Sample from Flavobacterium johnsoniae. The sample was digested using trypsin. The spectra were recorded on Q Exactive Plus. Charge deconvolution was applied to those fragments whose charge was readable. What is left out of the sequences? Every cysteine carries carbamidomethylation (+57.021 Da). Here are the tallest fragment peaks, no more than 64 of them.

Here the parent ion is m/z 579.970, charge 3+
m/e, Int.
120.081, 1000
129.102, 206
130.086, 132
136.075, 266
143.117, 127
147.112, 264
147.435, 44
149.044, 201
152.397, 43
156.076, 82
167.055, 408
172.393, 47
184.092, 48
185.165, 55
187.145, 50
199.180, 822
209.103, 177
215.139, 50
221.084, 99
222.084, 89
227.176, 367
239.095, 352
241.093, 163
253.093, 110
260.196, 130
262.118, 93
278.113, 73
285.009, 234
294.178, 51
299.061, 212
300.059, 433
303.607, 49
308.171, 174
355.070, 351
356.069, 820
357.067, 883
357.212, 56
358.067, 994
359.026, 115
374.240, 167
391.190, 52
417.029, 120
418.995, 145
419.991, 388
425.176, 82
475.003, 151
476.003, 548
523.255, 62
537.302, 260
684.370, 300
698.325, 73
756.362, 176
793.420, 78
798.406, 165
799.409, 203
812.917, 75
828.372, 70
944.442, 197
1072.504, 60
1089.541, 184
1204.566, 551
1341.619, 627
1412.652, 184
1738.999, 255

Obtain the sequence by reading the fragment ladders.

Precursor m/z 579.970, charge 3+, neutral mass 1736.888 Da.

y-ion ladder, read starting at the C-terminus, from H2O plus a proton (19.018):
y1 147.112: +128.094 = K
y2 260.196: +113.084 = L/I
y3 374.240: +114.044 = N
y4 537.302: +163.062 = Y
y5 684.370: +147.068 = F
y6 798.406: +114.036 = N
y 1089.541: +291.135 = a gap, perhaps Q + Y
y 1204.566: +115.025 = maybe D
y 1341.619: +137.053 = H
y 1412.652: +71.033 = A
From the last y ion to the whole peptide (MH+): 325.24 = an open gap

The b ions, taken from the N-terminus, build up from a proton (1.007):
b2 227.176: +226.169 = maybe L/I + L/I
b 793.420: +566.244 = an open gap

Across the two ladders, b 227.176 to the complement of y 1412.652: 99.07 = V
Across the two ladders, b 793.420 to the complement of y 1089.541: 144.06 = a gap, perhaps G + S
Across the two ladders, b 793.420 to the complement of y 798.406: 147.08 = F

What the steps support is <226.169>VAH<115.025><144.06>FNFYNLK; they leave the rest open. L is written for L/I.

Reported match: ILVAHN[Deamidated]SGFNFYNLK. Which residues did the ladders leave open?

Gap 226.169 -> IL (226.168)
Gap 115.025 -> N[Deamidated] (115.027)
Gap 144.06 -> SG (144.053)
Calculated mass 1736.889 Da; observed 1736.888 Da.

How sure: 98%
Peaks accounted for:
  147.112 y1
  260.196 y2
  374.240 y3
  537.302 y4
  684.370 y5
  798.406 y6
  1089.541 y9
  1204.566 y10
  1341.619 y11
  1412.652 y12
  756.362 y13++
  812.917 y14++
  227.176 b2
  793.420 b8
  129.102 y1-H2O
  130.086 y1-NH3
  357.212 y3-NH3
  1072.504 y9-NH3
  698.325 y12-NH3++
  199.180 a2
  308.171 int VAH
  120.081 F immonium
  136.075 Y immonium